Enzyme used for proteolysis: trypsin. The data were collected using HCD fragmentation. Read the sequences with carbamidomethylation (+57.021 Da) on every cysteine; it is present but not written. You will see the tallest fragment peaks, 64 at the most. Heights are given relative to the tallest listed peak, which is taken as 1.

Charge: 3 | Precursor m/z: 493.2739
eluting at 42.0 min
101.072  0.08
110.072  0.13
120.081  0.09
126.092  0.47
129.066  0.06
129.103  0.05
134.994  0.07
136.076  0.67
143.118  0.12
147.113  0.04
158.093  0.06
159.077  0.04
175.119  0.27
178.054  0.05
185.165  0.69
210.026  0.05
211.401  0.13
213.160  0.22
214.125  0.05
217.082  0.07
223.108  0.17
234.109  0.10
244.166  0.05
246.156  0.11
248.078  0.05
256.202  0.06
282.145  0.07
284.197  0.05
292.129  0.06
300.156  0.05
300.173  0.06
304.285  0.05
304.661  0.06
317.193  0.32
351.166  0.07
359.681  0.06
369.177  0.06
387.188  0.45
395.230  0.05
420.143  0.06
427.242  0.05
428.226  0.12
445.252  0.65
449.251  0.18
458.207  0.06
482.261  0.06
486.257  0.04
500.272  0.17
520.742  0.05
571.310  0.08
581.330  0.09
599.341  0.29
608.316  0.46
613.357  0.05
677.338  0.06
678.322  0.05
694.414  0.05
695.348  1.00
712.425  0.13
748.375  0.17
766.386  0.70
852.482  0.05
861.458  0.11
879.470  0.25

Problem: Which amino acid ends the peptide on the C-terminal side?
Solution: R, that is, arginine.

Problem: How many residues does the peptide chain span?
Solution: 13 residues in total.

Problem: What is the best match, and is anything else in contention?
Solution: [Acetyl]-LVSEKLASYQAAR (95%) / LVSEK[Acetyl]LASYQAAR (5%)
The fragments leave the site open.

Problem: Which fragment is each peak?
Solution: 695.348 (y(6)) | 766.386 (y(7)) | 136.076 (immonium Y) | 445.252 (y(4)) | 608.316 (y(5)) | 317.193 (y(3)) | 599.341 (b(5)) | 175.119 (y(1)) | 879.470 (y(8)) | 748.375 (y(7)-H2O) | 712.425 (b(6)) | 428.226 (y(4)-NH3) | 246.156 (y(2)) | 861.458 (y(8)-H2O) | 581.330 (b(5)-H2O) | 101.072 (immonium Q) | 217.082 (internal-SE) | 292.129 (internal-YQ) | 677.338 (y(6)-H2O) | 304.661 (y(5)(2+)) | 300.173 (b(5)(2+)) | 158.093 (y(1)-NH3) | 852.482 (b(8)-H2O) | 694.414 (b(6)-H2O) | 678.322 (y(6)-NH3) | 427.242 (b(8)-NH3(2+)) | 159.077 (internal-AS)

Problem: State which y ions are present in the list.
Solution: y1, y2, y3, y4, y5, y6, y7 and y8.

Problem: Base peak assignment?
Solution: The signal at m/z 695.348 is annotated y(6): the last 6 residues (SYQAAR), charge 1+.